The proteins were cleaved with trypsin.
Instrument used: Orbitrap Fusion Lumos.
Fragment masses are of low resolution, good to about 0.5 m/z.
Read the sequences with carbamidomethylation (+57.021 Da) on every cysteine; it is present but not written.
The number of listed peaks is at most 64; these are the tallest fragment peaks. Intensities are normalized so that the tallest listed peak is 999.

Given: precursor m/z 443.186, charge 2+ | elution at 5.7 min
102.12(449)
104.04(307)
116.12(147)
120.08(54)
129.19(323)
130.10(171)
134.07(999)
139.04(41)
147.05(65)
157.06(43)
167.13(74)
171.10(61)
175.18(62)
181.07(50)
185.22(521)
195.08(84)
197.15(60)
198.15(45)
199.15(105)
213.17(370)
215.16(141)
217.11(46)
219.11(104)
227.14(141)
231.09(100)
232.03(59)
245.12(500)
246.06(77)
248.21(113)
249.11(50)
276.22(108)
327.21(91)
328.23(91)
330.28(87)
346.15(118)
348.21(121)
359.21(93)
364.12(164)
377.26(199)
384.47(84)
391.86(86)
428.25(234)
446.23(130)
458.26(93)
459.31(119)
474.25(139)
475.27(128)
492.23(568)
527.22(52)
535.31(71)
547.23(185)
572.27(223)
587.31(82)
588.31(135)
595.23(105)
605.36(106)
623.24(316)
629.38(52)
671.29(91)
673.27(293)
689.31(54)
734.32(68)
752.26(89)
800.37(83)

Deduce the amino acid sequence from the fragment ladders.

With m/z 443.186 and charge 2+, the precursor has a neutral mass of 884.357 Da.

The b-ion series, read from the N-terminus, with a start of 1.007 (one proton):
b2 276.22: +275.21 = a gap that may be C(+57.02) + D, or F + K/Q, or K/Q + M(+15.99) (this step gives no order)
b3 377.26: +101.04 = T
b4 492.23: +114.97 = D
b5 623.24: +131.01 = M
b6 752.26: +129.02 = E
Gap from the last b ion to MH+ - H2O: 115.09 = D

So far the sequence reads [275.21]TDMED, with masses in place of the unread parts.

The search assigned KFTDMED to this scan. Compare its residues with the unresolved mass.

Gap 275.21 -> KF (275.163)
Peptide mass: 884.359 Da (calculated).

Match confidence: 99%
Peak annotations: 104.04 (M immonium), 116.12 (y1-H2O), 120.08 (F immonium), 134.07 (y1), 245.12 (y2-H2O), 248.21 (a2), 276.22 (b2), 359.21 (b3-H2O), 377.26 (b3), 474.25 (b4-H2O), 492.23 (b4), 605.36 (b5-H2O), 623.24 (b5), 734.32 (b6-H2O), 752.26 (b6)